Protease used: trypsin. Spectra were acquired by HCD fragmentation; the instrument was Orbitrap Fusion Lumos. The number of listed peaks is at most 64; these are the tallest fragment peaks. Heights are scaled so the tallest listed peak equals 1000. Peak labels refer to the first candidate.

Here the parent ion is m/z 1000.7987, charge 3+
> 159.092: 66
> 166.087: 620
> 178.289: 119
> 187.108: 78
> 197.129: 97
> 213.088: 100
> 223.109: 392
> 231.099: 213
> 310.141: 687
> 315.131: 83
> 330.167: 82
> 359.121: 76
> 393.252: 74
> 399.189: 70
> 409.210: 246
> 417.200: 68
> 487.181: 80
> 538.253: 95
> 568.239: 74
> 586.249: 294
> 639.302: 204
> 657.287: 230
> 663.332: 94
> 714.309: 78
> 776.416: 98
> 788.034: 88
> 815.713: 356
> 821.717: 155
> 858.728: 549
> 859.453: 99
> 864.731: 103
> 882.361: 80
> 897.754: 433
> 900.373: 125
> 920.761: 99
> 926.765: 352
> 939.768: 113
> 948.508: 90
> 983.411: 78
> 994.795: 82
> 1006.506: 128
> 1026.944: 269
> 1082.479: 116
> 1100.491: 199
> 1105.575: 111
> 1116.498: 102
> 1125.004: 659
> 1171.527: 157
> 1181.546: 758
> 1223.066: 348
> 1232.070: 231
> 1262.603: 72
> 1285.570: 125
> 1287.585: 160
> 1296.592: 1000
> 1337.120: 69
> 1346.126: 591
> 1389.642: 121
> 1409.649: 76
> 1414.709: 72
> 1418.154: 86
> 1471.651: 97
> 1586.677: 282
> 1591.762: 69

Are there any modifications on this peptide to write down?
No, none.

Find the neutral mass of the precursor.
Mass (neutral) 2999.374 Da, computed as (m/z − 1.00728) × 3.

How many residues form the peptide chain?
Its length is 29 residues.

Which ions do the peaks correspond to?
y1 166.09; y2 223.11; y3 310.14; y4 409.21; y5 538.25; y6 639.30; y9 948.51; y13 1414.71; b4 359.12; b5 487.18; b6 586.25; b7 657.29; b8 714.31; b10 900.37; b12 1100.49; b13 1171.53; b14 1285.57; b15 1471.65; b16 1586.68; b20^2 1026.94; b22^2 1125.00; b23^2 1181.55; b24^2 1232.07; b25^2 1296.59; b26^2 1346.13; b27^2 1389.64; b28^2 1418.15; b6-H2O 568.24; b10-H2O 882.36; b11-H2O 983.41; b12-H2O 1082.48; b22-NH3^2 1116.50; b24-H2O^2 1223.07; b25-H2O^2 1287.59; b26-H2O^2 1337.12; b28-NH3^2 1409.65; p-H2O^3 994.80; int. VS 187.11; int. PV 197.13; int. DP 213.09; int. ET 231.10; int. GEQ 315.13; int. ETV 330.17; int. TEVS 417.20; int. PHTMPV 663.33; immonium W 159.09

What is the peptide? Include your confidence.
- GDGEQVAGGETVANWDPHTMPVITEVSGF (confidence 99%)